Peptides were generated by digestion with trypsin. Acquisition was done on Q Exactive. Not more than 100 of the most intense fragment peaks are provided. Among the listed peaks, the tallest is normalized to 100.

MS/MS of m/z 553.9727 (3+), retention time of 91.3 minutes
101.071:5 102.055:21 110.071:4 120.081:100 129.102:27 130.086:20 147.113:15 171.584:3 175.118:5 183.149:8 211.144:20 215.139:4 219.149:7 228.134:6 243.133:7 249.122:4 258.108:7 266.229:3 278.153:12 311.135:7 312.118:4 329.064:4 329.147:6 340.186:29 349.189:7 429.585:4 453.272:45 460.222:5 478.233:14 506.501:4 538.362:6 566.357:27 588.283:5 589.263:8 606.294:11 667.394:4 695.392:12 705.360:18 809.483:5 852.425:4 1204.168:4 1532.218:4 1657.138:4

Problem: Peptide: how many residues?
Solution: 14 amino acid residues.

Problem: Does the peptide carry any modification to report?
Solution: No, there is none to report.

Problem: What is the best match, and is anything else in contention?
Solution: LPLEILEFVQEAMK
Match probability: 98%
Also possible: nothing close

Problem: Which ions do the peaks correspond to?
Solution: 101.071 imm. Q, 102.055 imm. E, 120.081 imm. F, 129.102 y1-18, 130.086 y1-17, 147.113 y1, 183.149 a2, 211.144 b2, 215.139 int. LE-28, 228.134 int. VQ, 243.133 int. LE, 258.108 int. QE, 278.153 y2, 311.135 int. QEA-18, 329.147 int. QEA, 340.186 int. PLE, 349.189 y3, 453.272 b4, 460.222 y4-18, 478.233 y4, 538.362 a5, 566.357 b5, 588.283 y5-18, 589.263 y5-17, 606.294 y5, 705.360 y6, 852.425 y7

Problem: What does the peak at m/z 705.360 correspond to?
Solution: At m/z 705.360 the ion is y6, which denotes the last 6 residues (VQEAMK), charge 1+.

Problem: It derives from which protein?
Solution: 1-phosphatidylinositol 4,5-bisphosphate phosphodiesterase beta-1 (Plcb1, Q9Z1B3), residues 1157 to 1170; it is shared, with other genes numbering 1.

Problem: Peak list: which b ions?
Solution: b2, b4 and b5.

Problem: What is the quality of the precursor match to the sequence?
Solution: Error in ppm: +0.6 (calculated m/z 553.9724).